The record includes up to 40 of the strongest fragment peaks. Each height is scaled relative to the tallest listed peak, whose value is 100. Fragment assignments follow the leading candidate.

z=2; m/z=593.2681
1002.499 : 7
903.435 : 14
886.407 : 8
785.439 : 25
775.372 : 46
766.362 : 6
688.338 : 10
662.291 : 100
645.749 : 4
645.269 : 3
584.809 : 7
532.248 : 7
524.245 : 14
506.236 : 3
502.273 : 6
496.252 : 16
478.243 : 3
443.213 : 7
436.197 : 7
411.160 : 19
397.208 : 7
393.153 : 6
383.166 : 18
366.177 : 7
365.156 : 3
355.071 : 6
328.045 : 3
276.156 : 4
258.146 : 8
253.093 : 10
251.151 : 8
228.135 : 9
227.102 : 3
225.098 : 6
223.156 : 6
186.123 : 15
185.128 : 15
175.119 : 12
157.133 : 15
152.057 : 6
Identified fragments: 175.119 y1 | 436.197 y3 | 662.291 y5 | 775.372 y6 | 411.160 b4 | 524.245 b5 | 645.269 y5-NH3 | 393.153 b4-H2O | 506.236 b5-H2O | 383.166 a4 | 496.252 a5 | 223.156 int HL-CO | 225.098 int DH-CO | 227.102 int PE | 251.151 int HL | 253.093 int DH | 366.177 int DHL
Leading candidate: GTDHLPETC(+57.02)R - good, 90%
Monoisotopic mass: 1184.5244 Da
Organism: Ruegeria pomeroyi
Order taken from the database: G1-H4, P6-E7, T8-C9

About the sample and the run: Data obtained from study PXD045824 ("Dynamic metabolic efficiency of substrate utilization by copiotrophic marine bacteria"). Organisms in this study: Alteromonas macleodii and Ruegeria pomeroyi DSS-3. Sample conditions: strain: DSS-3; material: cells; medium: acetate. Protease: trypsin. Spectra from Orbitrap Fusion.